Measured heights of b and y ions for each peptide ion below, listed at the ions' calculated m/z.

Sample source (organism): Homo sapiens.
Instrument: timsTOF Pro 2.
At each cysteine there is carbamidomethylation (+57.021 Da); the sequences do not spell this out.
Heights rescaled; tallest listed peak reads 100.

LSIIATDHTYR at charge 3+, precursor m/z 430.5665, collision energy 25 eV
201.12 | 18 b2
288.65 | 44 y4^2+
314.21 | 19 b3
338.18 | 9 y2
396.69 | 17 y6^2+
432.20 | 23 y7^2+
439.23 | 11 y3
488.75 | 100 y8^2+
545.29 | 20 y9^2+
558.29 | 10 b10^2+
576.29 | 15 y4
588.80 | 28 y10^2+
691.32 | 20 y5
792.36 | 36 y6
863.40 | 34 y7
976.48 | 8 y8

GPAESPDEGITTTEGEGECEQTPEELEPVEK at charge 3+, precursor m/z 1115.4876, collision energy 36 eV
226.12 | 6 b3
276.16 | 14 y2
355.16 | 22 b4
375.22 | 13 y3
442.19 | 15 b5
472.28 | 100 y4
535.27 | 29 y9^2+
539.25 | 7 b6
585.80 | 22 y10^2+
601.32 | 34 y5
649.83 | 15 y11^2+
654.27 | 26 b7
714.35 | 15 y12^2+
714.40 | 22 y6
783.32 | 14 b8
794.36 | 24 y13^2+
840.34 | 14 b9
843.45 | 12 y7
858.89 | 22 y14^2+
887.40 | 31 y15^2+
951.92 | 11 y16^2+
953.42 | 40 b10
972.49 | 15 y8
980.43 | 55 y17^2+
1044.95 | 14 y18^2+
1054.47 | 14 b11
1069.54 | 65 y9
1095.47 | 22 y19^2+
1146.00 | 14 y20^2+
1155.52 | 13 b12
1170.59 | 10 y10
1196.52 | 31 y21^2+
1253.06 | 23 y22^2+
1256.56 | 3 b13
1281.57 | 3 y23^2+
1298.65 | 10 y11
1385.61 | 5 b14
1427.69 | 7 y12
1442.63 | 6 b15
1452.13 | 9 y26^2+
1495.65 | 6 y27^2+
1571.67 | 6 b16
1587.72 | 11 y13

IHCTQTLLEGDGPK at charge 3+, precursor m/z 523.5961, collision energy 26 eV
244.17 | 23 y2
251.15 | 12 b2
301.19 | 22 y3
320.65 | 14 b5^2+
371.17 | 24 b6^2+
411.18 | 12 b3
416.21 | 13 y4
427.71 | 16 b7^2+
473.24 | 26 y5
484.26 | 16 b8^2+
512.23 | 51 b4
579.80 | 18 y11^2+
602.28 | 100 y6
640.29 | 40 b5
715.36 | 69 y7
741.33 | 51 b6
828.45 | 15 y8
854.42 | 15 b7
929.49 | 16 y9
967.50 | 10 b8
1057.55 | 13 y10

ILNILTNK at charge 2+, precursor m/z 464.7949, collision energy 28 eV
227.18 | 68 b2
261.16 | 48 y2
341.22 | 59 b3
362.20 | 52 y3
454.30 | 33 b4
475.29 | 73 y4
588.37 | 73 y5
668.43 | 23 b6
702.41 | 100 y6
815.50 | 40 y7

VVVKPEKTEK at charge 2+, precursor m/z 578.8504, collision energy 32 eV
426.31 | 42 b4
505.30 | 18 y4
731.39 | 53 y6
780.50 | 28 b7
859.49 | 100 y7
958.56 | 35 y8
1010.59 | 39 b9

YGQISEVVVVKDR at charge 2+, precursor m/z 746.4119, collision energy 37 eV
290.15 | 31 y2
349.15 | 100 b3
418.24 | 24 y3
462.23 | 39 b4
517.31 | 12 y4
549.27 | 16 b5
616.38 | 36 y5
678.31 | 11 b6
715.45 | 51 y6
777.38 | 22 b7
814.51 | 41 y7
876.45 | 11 b8
943.56 | 39 y8
975.51 | 14 b9
1030.59 | 45 y9
1074.58 | 14 b10
1143.67 | 42 y10
1317.70 | 22 b12

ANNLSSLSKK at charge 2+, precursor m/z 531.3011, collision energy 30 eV
275.21 | 27 y2
300.13 | 34 b3
362.24 | 4 y3
475.32 | 19 y4
500.25 | 21 b5
562.36 | 10 y5
649.39 | 100 y6
700.36 | 18 b7
762.47 | 21 y7
876.51 | 70 y8
915.49 | 25 b9
990.56 | 16 y9

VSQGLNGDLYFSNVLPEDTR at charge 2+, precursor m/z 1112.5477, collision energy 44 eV
372.19 | 57 b4
485.27 | 49 b5
617.29 | 100 y5
730.37 | 51 y6
829.44 | 38 y7
943.48 | 74 y8
1030.52 | 66 y9
1177.58 | 68 y10

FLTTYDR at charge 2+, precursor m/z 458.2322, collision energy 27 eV
261.16 | 8 b2
290.15 | 16 y2
453.21 | 11 y3
554.26 | 18 y4
655.30 | 100 y5
768.39 | 19 y6

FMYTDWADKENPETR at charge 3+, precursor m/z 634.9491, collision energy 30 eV
276.17 | 27 y2
279.12 | 19 b2
405.21 | 21 y3
437.22 | 14 y7^2+
442.18 | 22 b3
494.74 | 28 y8^2+
502.26 | 17 y4
530.26 | 27 y9^2+
543.23 | 22 b4
616.30 | 12 y5
623.30 | 25 y10^2+
644.27 | 21 b10^2+
658.25 | 15 b5
680.81 | 19 y11^2+
701.29 | 19 b11^2+
731.33 | 35 y12^2+
745.35 | 17 y6
812.87 | 100 y13^2+
844.33 | 7 b6
873.44 | 7 y7
878.39 | 57 y14^2+
988.47 | 13 y8
1030.40 | 7 b8
1059.51 | 8 y9
1245.59 | 18 y10

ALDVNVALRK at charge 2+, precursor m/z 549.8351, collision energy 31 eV
300.16 | 17 b3
303.21 | 11 y2
399.22 | 12 b4
416.30 | 5 y3
487.34 | 22 y4
513.27 | 9 b5
586.40 | 20 y5
612.34 | 12 b6
683.37 | 11 b7
700.45 | 100 y6
799.51 | 21 y7
914.54 | 59 y8
952.56 | 11 b9
1027.63 | 11 y9

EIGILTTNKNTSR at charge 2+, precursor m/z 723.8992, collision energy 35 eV
300.16 | 49 b3
413.24 | 83 b4
477.24 | 55 y4
526.32 | 63 b5
719.38 | 71 y6
820.43 | 63 y7
842.46 | 54 b8
921.47 | 100 y8
970.56 | 61 b9
1034.56 | 51 y9
1204.66 | 32 y11